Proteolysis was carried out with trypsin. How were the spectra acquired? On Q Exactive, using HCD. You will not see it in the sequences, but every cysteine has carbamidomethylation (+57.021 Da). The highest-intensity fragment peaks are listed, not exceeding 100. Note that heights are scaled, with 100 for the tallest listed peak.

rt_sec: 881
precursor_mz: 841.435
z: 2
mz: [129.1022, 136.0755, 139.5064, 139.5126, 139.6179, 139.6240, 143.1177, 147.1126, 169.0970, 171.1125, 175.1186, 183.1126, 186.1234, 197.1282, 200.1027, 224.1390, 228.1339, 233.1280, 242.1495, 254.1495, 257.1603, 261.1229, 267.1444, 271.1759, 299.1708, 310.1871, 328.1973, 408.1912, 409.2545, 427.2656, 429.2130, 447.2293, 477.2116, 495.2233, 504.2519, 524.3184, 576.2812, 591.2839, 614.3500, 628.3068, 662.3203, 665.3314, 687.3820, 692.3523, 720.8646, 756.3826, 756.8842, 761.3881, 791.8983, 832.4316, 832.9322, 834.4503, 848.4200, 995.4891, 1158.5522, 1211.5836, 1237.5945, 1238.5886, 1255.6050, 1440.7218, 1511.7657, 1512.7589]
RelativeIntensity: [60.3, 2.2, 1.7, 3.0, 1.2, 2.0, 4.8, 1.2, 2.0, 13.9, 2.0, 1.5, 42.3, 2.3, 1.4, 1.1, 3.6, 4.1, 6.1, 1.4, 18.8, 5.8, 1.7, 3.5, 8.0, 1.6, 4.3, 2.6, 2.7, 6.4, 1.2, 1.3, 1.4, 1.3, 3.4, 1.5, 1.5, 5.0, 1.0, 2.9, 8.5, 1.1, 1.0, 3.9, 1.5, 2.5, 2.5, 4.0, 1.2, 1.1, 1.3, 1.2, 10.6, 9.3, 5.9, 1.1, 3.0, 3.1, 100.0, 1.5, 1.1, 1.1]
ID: VAAGKPYFSVASGGGTGR (very strong)
Calculated mass: 1680.8584 Da
Share of listed intensity explained: 78%
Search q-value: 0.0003
Observed mass: 1680.855 Da
Order not shown by the fragments: G14-G17
Identified fragments:
* 136.0755 = Y immonium
* 143.1177 = a2
* 171.1125 = b2
* 175.1186 = y1
* 186.1234 = internal-GK
* 200.1027 = internal-AAG
* 224.1390 = b3-H2O
* 233.1280 = internal-PY-CO
* 242.1495 = b3
* 257.1603 = internal-AGK
* 261.1229 = internal-PY
* 271.1759 = a4
* 299.1708 = b4
* 328.1973 = internal-AAGK
* 408.1912 = internal-PYF
* 409.2545 = b5-H2O
* 427.2656 = b5
* 447.2293 = y5
* 495.2233 = internal-PYFS
* 504.2519 = y6
* 524.3184 = b6
* 591.2839 = y7
* 628.3068 = y13(2+)
* 662.3203 = y8
* 665.3314 = internal-PYFSVA
* 687.3820 = b7
* 692.3523 = y14(2+)
* 720.8646 = y15(2+)
* 756.3826 = y16(2+)
* 756.8842 = y16(2+) isotope
* 761.3881 = y9
* 791.8983 = y17(2+)
* 832.4316 = prec-H2O(2+)
* 832.9322 = prec-H2O(2+) isotope
* 834.4503 = b8
* 848.4200 = y10
* 995.4891 = y11
* 1158.5522 = y12
* 1237.5945 = y13-H2O
* 1238.5886 = y13-NH3
* 1255.6050 = y13
* 1440.7218 = y15
* 1511.7657 = y16
* 1512.7589 = y16 isotope